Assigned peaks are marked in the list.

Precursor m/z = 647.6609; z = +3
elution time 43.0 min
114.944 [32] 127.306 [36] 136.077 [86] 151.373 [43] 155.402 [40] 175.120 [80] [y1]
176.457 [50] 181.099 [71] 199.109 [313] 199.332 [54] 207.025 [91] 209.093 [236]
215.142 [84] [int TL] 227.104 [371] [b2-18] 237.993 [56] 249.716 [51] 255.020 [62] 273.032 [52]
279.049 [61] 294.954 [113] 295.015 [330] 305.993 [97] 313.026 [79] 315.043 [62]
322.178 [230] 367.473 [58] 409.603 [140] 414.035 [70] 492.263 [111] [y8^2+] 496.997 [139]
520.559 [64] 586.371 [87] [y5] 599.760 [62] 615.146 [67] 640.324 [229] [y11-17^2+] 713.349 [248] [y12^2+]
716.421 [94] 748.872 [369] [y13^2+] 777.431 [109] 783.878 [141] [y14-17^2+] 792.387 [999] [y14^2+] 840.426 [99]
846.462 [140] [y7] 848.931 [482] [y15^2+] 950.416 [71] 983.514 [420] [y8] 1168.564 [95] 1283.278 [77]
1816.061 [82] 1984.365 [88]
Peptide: [Acetyl]-TTLSAEQNAHMEAVLQR
Chance of being right: 99%
Modified residues: acetylation on the N-terminus; Calculated monoisotopic mass: 1939.9422 Da; Source protein: Putative ribosome-binding factor A, mitochondrial (RBFA, Q8N0V3); Protein's organism: Homo sapiens; Residues whose order the peaks leave open: T1-T2, E6-A9, M11-E12, A13-Q16

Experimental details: Material from Homo sapiens was analysed. Proteolysis was carried out with trypsin. Fragmentation type: HCD.